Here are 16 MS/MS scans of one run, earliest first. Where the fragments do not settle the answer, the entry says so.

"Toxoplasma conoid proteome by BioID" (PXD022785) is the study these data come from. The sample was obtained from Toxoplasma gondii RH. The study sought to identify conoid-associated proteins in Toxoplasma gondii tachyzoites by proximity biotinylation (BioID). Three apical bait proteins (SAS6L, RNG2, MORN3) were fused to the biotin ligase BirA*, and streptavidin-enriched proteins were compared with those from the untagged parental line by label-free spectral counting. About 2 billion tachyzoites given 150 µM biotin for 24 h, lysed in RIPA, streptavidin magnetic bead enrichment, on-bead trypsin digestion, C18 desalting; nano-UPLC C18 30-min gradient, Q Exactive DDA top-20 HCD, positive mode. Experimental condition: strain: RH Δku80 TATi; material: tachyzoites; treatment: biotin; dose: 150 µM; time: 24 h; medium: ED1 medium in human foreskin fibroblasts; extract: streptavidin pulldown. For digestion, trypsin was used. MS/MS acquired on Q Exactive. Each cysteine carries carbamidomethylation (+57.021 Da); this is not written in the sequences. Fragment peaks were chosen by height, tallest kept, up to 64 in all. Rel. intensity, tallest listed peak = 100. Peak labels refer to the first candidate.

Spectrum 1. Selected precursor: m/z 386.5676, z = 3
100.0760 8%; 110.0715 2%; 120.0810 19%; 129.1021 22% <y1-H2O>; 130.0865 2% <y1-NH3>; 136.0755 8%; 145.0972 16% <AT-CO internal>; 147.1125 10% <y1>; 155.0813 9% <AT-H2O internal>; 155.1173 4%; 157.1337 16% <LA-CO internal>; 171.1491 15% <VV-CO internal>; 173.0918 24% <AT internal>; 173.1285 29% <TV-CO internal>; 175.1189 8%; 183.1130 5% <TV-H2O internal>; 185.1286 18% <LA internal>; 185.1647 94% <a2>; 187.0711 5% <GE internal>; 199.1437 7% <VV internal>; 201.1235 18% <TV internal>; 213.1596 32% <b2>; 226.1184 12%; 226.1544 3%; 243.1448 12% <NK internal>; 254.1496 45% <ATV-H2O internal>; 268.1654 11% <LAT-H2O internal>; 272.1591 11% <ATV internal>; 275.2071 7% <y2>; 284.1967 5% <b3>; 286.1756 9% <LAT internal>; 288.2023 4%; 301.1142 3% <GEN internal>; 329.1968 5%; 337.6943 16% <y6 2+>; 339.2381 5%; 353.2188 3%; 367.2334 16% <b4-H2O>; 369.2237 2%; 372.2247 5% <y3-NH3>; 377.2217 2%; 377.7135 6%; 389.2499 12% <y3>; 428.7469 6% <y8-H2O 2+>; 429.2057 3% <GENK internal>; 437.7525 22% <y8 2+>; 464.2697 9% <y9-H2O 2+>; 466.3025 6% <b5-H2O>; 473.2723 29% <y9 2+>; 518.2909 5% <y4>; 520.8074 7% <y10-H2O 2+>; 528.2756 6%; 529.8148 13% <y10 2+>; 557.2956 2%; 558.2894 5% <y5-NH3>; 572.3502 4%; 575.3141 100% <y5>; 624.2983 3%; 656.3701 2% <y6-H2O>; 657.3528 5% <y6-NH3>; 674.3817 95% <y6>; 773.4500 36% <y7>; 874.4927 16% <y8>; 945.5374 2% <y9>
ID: VLATVVGENKK 0.99
Mods: none | Calculated monoisotopic mass: 1156.6816 Da | Cleavages seen: 10 of 10

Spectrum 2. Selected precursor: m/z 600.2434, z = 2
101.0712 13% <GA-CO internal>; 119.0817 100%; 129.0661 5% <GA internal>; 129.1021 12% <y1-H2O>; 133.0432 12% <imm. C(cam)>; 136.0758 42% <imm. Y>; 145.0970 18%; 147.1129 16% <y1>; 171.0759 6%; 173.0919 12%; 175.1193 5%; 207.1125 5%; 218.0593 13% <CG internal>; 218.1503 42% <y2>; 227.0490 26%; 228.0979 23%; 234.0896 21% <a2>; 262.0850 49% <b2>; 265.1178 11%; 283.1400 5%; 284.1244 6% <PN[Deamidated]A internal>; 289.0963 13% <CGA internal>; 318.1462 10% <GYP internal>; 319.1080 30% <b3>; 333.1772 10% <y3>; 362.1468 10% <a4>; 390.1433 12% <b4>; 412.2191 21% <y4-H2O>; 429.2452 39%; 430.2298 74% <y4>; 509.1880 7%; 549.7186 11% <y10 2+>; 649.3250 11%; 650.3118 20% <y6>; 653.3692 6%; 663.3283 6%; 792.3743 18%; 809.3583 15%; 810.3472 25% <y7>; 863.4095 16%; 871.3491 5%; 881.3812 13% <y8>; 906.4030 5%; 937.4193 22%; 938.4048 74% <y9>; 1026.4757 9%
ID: TCGACGYPN[Deamidated]AK 0.99
Mods: deamidation on N9 | Calculated monoisotopic mass: 1198.4747 Da | Cleavages seen: 9 of 10

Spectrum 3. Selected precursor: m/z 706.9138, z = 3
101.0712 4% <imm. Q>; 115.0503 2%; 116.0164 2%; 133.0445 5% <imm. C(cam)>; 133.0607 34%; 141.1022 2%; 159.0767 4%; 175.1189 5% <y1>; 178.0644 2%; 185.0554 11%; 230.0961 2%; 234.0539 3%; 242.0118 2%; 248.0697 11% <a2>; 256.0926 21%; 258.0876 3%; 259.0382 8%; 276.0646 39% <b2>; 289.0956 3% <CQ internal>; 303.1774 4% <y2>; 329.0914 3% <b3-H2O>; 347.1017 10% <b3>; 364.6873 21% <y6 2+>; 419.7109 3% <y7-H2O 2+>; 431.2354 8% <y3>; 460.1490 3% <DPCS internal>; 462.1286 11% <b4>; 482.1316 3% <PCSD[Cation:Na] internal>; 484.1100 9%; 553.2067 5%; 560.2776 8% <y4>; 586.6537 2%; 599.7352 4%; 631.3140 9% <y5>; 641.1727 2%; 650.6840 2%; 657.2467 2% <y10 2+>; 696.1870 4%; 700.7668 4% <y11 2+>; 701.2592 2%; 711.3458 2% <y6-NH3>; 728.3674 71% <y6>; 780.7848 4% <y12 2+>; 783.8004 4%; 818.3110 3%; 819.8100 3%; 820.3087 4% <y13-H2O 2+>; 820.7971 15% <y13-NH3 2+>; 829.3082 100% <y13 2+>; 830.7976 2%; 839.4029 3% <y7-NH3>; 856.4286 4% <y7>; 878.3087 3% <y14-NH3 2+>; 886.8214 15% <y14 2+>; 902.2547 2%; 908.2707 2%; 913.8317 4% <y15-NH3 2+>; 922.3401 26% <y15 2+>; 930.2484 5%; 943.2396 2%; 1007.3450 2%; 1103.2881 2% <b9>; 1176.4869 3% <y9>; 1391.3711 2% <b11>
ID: DCADPCSDCCQPAEQQR, carrying a sodium ion in place of a proton (+21.982 Da) at an undetermined site 0.90

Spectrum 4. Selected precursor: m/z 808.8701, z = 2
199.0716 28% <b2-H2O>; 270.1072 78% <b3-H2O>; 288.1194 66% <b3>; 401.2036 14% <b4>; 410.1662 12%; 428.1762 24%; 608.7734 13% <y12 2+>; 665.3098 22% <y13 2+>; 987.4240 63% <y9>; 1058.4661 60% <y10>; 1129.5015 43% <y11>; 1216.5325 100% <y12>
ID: DTAISAAGN[Deamidated]NSCHGIK 0.50 or DTAISAAGNN[Deamidated]SCHGIK 0.35

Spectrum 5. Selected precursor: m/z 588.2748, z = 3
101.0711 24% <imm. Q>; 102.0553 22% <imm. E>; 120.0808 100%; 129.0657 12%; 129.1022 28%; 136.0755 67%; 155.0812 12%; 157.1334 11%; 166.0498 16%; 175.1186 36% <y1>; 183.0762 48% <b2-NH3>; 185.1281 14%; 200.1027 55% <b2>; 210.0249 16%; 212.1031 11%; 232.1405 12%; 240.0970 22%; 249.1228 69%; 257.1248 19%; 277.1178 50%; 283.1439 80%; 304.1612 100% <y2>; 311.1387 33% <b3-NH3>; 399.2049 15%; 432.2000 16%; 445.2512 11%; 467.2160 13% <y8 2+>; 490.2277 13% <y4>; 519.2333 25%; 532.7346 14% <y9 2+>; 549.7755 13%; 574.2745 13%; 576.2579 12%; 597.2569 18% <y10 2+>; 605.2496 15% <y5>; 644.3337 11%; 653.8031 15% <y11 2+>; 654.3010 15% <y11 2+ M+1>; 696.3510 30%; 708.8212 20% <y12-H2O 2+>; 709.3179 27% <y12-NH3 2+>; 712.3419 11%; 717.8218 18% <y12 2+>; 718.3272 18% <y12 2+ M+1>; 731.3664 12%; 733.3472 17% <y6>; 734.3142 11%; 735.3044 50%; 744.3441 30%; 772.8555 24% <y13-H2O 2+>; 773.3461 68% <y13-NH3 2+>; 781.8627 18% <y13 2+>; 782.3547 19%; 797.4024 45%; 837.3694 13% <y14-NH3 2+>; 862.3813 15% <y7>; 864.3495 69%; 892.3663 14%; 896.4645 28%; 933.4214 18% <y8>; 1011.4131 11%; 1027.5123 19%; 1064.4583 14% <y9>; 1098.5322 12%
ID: AQQQLEMAEKDADER at M+1 0.99
Mods: none | Calculated monoisotopic mass: 1760.7999 Da | Cleavages seen: 12 of 14

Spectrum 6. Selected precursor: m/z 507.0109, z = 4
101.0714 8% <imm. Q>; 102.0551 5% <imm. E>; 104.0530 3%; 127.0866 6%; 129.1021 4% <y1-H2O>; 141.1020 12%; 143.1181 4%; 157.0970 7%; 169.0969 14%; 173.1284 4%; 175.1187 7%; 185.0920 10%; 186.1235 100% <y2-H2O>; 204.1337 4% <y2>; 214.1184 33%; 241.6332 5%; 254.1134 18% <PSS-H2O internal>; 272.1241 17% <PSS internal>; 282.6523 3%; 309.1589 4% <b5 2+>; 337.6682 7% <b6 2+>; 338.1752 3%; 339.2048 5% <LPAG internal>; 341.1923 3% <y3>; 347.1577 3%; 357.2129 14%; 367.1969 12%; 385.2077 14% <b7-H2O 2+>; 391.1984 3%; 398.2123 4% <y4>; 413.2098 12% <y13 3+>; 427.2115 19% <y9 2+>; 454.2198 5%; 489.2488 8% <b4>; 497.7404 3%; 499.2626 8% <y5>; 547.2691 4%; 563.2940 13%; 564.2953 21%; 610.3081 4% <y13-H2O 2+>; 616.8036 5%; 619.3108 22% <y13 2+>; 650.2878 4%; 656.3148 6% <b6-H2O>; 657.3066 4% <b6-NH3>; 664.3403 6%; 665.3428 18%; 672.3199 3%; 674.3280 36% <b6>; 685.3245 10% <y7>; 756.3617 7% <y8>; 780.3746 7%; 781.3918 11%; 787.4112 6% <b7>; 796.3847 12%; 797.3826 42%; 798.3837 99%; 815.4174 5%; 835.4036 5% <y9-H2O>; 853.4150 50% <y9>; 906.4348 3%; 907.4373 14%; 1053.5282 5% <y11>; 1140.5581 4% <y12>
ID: KCTVQGLPSSLPAGETGHGK at M+1 0.99
Mods: only the fixed ones | Calculated monoisotopic mass: 2023.0157 Da | Cleavages seen: 13 of 19

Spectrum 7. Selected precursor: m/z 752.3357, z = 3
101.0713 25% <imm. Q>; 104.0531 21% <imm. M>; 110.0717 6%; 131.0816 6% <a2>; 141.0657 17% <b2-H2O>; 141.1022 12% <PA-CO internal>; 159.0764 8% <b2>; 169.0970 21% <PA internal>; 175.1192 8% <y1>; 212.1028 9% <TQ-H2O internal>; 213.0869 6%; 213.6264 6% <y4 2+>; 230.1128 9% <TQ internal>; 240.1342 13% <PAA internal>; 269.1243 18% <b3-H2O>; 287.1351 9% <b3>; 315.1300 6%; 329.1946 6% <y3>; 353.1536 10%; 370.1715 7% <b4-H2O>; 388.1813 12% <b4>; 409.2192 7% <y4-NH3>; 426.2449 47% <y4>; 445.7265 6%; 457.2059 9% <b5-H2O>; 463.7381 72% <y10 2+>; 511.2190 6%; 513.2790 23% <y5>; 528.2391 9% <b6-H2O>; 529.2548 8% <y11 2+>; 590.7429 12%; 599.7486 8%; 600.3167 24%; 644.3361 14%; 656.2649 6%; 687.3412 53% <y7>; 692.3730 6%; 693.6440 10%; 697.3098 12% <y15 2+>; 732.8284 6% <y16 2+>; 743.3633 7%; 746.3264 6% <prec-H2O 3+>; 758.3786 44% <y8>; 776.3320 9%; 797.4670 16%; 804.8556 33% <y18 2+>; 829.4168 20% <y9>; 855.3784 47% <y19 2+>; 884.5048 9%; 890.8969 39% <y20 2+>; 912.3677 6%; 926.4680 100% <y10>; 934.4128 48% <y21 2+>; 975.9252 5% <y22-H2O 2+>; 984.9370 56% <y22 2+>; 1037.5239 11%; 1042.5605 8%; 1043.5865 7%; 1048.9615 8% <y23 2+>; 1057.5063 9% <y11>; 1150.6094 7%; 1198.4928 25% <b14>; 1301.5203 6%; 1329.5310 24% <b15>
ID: GTQTSATGSAGAGEMPAASSSPPGR with a sodium ion in place of a proton (+21.982 Da); the site is not settled 0.90

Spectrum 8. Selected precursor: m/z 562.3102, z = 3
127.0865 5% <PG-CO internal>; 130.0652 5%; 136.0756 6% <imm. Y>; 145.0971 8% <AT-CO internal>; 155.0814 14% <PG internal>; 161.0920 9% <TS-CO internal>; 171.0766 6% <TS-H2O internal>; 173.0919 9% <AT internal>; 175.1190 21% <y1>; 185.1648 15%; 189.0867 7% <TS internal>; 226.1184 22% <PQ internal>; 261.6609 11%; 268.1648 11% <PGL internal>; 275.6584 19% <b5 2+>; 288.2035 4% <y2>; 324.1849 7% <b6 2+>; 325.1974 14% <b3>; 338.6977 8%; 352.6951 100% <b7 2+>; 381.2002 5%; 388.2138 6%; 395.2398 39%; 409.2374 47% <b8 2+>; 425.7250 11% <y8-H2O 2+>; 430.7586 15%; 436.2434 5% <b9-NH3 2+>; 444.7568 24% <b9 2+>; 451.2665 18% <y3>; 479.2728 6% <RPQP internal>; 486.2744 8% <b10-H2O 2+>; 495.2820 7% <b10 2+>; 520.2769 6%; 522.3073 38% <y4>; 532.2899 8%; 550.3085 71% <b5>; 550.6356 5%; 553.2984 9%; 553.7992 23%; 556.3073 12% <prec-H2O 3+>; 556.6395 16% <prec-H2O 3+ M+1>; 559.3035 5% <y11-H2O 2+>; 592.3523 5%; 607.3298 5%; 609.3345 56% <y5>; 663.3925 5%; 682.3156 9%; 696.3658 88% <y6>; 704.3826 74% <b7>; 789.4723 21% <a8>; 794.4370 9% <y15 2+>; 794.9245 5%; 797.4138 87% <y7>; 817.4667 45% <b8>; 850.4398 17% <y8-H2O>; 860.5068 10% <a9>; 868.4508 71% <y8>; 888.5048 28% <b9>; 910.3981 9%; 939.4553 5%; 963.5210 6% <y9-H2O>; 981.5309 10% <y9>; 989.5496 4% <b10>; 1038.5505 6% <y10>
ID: PARPQPGLATSSAYIR 0.99
Mods: none | Calculated monoisotopic mass: 1683.9057 Da | Cleavages seen: 13 of 15

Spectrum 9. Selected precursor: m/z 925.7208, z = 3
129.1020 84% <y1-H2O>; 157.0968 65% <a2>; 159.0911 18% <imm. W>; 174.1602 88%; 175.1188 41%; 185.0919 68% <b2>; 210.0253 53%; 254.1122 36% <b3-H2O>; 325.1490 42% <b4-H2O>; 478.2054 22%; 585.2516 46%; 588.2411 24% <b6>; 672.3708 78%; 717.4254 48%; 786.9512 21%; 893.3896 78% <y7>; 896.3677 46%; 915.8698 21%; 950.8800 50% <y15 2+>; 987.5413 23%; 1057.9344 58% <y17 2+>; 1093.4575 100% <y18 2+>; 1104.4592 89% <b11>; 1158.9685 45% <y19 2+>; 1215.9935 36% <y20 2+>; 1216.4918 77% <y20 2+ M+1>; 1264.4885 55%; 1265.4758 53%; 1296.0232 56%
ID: SPSANMADVACSSWQCKPLSCCEK at M+2 0.90
Mods: only the fixed ones | Calculated monoisotopic mass: 2772.1434 Da | Cleavages seen: 8 of 23

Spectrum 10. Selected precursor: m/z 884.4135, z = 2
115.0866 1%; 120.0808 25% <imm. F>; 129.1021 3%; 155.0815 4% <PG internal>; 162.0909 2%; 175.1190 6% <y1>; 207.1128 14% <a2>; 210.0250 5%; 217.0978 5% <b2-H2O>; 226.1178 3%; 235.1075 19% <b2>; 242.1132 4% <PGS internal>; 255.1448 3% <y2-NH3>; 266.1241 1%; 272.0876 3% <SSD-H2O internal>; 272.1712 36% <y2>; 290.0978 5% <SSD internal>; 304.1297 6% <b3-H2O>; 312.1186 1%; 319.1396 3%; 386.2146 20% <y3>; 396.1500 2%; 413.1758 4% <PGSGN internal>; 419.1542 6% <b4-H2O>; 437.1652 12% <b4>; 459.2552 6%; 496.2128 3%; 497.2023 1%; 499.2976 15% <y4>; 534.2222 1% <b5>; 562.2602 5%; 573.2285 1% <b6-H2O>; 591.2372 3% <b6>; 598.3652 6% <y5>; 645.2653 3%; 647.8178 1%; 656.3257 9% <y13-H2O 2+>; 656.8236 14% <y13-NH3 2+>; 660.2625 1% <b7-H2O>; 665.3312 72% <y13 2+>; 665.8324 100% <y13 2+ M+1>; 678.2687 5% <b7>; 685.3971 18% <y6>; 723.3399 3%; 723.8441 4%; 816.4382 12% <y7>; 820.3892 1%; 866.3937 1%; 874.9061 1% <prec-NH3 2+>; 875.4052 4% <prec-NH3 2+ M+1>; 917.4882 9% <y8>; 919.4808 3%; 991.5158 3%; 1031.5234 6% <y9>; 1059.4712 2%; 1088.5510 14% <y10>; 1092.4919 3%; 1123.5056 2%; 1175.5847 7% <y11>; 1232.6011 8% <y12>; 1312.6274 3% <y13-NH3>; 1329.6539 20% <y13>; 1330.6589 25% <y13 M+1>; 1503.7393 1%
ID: FSSDPGSGNTMSVLNPR at M+2 0.99
Mods: none | Calculated monoisotopic mass: 1764.8101 Da | Cleavages seen: 14 of 16

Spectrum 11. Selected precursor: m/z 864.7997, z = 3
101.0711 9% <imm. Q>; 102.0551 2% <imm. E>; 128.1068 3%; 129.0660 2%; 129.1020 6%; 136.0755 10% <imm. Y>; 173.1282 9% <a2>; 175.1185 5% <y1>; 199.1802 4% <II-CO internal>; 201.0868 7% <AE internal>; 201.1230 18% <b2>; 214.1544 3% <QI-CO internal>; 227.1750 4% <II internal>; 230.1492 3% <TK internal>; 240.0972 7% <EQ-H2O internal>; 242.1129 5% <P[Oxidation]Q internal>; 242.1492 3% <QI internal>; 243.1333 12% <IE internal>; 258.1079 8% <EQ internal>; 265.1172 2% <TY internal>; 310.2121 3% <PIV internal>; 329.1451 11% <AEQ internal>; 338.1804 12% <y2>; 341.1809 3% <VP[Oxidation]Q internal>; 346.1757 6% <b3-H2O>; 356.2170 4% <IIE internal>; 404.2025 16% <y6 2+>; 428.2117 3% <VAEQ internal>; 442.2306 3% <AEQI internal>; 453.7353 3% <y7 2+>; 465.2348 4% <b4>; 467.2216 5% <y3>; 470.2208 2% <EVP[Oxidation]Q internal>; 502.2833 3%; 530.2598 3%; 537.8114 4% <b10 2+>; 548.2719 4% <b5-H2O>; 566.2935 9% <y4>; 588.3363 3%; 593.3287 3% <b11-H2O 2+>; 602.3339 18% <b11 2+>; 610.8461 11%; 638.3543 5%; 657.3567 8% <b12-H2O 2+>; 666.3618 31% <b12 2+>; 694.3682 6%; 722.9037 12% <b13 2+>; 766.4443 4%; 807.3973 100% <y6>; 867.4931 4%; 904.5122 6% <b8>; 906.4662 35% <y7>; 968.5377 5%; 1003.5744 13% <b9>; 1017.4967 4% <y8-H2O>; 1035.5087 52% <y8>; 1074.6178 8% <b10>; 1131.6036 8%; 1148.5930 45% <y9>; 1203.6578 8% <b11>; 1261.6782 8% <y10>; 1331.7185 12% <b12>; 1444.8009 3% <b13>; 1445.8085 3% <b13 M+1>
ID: VTYTTKPIVAEQIIEVP[Oxidation]QVEYR 0.70

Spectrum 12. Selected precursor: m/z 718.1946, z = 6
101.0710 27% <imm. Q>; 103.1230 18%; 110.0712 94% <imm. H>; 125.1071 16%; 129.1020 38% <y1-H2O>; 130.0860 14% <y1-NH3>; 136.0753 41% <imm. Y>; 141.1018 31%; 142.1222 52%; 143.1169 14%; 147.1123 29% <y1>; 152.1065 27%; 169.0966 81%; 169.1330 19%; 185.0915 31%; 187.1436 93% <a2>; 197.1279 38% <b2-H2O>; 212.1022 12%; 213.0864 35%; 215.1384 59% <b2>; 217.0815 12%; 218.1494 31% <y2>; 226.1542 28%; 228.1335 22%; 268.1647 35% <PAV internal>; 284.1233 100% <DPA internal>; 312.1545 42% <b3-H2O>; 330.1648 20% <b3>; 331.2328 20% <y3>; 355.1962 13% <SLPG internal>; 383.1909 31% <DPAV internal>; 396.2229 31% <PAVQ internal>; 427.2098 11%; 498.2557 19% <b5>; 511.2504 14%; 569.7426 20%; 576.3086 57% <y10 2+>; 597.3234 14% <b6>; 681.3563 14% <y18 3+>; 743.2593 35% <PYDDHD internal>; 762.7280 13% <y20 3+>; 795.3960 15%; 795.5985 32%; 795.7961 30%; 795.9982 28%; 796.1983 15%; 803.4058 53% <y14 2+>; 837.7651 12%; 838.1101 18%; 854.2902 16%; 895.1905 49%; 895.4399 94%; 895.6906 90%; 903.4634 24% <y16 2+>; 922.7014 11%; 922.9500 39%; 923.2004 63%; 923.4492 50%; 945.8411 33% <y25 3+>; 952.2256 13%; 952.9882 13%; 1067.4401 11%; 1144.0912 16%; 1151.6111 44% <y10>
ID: LTDPAVQPYDDHDPNLPKPFHVSLPGYHPSLCTYVLAK at M+2 0.85
Mods: only the fixed ones | Calculated monoisotopic mass: 4301.1256 Da | Cleavages seen: 13 of 37

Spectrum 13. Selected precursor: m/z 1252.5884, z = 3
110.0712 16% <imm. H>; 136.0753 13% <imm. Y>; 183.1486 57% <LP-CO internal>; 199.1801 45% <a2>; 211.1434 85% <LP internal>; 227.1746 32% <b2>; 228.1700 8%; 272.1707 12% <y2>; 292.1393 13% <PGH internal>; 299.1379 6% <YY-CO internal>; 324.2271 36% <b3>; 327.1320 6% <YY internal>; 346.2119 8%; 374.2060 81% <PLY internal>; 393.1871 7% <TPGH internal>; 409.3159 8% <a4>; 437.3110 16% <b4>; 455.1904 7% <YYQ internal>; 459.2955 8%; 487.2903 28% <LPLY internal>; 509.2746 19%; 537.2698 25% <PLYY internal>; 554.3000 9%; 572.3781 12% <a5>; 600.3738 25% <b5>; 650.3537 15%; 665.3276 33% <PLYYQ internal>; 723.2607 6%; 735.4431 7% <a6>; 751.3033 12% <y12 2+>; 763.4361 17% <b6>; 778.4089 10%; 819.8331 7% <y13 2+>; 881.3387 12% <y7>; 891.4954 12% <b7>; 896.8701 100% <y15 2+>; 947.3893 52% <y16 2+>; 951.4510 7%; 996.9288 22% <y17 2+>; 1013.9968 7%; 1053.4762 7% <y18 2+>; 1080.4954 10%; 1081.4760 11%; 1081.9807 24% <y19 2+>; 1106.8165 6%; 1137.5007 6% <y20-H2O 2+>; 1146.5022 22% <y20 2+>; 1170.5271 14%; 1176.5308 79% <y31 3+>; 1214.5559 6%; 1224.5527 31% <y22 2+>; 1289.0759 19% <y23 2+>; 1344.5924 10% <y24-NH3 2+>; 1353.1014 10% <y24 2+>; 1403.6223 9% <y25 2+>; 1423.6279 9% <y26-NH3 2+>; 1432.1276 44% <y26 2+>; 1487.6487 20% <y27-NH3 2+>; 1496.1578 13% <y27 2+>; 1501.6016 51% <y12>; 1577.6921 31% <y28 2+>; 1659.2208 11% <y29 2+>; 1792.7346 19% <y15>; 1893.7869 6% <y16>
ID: LLPLYYQGTQEGVEGIVTPGHPCYSLSACCMPR at M+2 0.99
Mods: only the fixed ones | Calculated monoisotopic mass: 3752.7459 Da | Cleavages seen: 20 of 32

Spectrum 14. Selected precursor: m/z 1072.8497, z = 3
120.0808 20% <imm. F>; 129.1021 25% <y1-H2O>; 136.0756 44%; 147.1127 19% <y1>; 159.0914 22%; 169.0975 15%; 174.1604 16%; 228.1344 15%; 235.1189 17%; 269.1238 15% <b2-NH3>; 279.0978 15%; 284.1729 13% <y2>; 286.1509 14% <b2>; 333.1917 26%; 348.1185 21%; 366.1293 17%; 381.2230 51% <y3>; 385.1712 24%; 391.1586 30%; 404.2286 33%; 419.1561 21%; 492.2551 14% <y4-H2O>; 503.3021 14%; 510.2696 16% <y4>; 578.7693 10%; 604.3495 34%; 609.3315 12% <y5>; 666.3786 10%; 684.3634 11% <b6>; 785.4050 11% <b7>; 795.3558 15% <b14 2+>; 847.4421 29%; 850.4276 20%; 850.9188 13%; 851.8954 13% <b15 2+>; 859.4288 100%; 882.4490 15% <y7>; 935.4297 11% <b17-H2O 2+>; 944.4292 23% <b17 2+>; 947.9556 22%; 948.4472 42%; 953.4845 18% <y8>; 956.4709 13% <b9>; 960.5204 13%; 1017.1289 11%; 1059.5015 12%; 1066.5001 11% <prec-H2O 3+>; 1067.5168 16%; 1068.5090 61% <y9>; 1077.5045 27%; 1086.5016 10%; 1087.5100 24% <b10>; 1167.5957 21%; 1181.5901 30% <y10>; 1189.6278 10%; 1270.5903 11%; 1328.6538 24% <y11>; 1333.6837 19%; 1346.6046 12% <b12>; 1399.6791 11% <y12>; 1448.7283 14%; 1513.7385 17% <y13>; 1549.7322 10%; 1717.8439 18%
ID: ERPTSLTGNMCVDQLNAFLDACLVEPHK at M+1 0.99
Mods: only the fixed ones | Calculated monoisotopic mass: 3214.5209 Da | Cleavages seen: 19 of 27

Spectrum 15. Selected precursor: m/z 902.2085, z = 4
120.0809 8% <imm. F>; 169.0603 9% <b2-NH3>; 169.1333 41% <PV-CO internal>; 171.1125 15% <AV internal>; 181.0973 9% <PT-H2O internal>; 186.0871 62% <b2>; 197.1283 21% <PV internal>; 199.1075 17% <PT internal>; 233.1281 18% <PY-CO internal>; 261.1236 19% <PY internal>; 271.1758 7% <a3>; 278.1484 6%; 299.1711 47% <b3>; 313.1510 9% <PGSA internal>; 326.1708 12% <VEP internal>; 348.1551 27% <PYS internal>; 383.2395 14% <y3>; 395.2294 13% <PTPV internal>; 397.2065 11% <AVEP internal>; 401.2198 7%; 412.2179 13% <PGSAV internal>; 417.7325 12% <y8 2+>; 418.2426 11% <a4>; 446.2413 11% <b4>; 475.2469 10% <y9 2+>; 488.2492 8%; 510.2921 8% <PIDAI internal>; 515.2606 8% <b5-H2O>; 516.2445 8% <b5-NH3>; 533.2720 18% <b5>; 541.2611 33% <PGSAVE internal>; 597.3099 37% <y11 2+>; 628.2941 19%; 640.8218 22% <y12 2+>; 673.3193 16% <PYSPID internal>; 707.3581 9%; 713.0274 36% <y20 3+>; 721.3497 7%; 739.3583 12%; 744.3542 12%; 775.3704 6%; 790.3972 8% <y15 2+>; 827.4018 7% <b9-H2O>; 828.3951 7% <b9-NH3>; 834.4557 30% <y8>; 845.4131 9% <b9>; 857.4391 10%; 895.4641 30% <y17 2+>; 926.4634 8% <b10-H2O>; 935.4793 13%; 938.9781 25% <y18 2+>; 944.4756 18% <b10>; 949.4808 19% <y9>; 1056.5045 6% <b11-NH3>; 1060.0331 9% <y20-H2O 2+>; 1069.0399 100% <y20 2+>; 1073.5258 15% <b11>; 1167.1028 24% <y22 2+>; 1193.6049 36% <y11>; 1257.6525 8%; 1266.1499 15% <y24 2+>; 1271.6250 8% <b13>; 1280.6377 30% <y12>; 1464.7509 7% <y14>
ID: ANLFSPGSAVEPTPVPYSPIDAISPFN[Deamidated]GSHAVHVK at M+2 0.90
Mods: deamidation on N27 | Calculated monoisotopic mass: 3602.8045 Da | Cleavages seen: 18 of 34

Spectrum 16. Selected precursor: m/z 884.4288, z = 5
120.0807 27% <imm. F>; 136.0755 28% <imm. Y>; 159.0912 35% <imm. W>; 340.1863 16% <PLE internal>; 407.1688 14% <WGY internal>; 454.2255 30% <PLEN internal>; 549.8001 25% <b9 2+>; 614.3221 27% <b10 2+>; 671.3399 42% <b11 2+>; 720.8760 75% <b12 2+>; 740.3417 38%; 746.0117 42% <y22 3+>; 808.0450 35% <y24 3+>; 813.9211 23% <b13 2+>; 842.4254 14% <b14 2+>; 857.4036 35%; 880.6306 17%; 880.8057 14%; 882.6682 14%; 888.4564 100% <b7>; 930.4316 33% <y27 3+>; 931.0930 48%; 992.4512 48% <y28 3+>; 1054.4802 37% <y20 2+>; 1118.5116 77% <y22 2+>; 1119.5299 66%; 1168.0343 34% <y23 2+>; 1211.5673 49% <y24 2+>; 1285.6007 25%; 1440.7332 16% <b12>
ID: VDRLEFQPLENVWGYFSVGASGGVHEYADSQFGHIFATGK at M+3 0.90
Mods: none | Calculated monoisotopic mass: 4414.1083 Da | Cleavages seen: 11 of 39